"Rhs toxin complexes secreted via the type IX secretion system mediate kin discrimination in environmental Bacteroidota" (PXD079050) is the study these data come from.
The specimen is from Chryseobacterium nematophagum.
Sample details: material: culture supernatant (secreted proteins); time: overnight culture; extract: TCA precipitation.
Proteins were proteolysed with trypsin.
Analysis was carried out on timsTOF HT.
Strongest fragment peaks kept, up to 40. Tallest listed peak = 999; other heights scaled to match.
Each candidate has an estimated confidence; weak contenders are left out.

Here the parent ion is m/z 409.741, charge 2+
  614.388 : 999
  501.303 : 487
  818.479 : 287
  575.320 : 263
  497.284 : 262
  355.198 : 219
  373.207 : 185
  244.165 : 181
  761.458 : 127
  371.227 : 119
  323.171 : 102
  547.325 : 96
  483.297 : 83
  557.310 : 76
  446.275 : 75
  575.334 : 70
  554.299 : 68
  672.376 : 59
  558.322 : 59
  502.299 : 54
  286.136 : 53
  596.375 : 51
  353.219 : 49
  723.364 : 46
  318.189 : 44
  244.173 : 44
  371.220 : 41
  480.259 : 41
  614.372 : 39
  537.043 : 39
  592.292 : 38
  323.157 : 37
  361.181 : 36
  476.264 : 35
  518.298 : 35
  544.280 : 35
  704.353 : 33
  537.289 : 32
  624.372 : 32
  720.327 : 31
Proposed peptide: GFIKEPK
Confidence: confident, 99%
Close rivals: none
Mods: none; Elemental formula: C39H63N9O10; Calculated monoisotopic mass: 817.4698 Da; Matched intensity: 73%; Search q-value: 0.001; Measured neutral mass: 817.467 Da; Residues the ladder does not order: none
Annotation: y2 244.17; internal-IKE-H2O 353.22; y3-H2O 355.20; internal-IKE 371.23; y3 373.21; b4 446.28; y4-H2O 483.30; y4 501.30; internal-FIKE 518.30; a5 547.33; b5-H2O 557.31; b5 575.32; y5-H2O 596.38; y5 614.39; b6 672.38; y6 761.46; precursor 818.48